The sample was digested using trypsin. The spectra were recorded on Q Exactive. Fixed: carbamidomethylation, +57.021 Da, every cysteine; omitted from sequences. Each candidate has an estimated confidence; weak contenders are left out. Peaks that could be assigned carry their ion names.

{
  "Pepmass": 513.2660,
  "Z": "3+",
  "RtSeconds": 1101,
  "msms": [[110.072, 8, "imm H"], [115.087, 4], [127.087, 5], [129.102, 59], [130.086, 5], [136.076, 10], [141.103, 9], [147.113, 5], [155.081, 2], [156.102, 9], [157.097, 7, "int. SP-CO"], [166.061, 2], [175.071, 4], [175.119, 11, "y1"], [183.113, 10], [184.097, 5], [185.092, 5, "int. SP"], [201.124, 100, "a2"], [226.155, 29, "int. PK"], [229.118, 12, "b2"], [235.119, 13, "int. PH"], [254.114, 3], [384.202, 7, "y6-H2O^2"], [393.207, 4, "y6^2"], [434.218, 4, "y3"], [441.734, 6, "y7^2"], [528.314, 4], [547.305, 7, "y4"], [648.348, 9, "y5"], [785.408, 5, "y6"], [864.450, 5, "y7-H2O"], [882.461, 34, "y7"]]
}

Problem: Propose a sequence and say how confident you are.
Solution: DLDSPKPHTLMQR
ID confidence: very strong

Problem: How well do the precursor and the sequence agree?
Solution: Theoretical m/z 513.2646; mass error +2.8 ppm.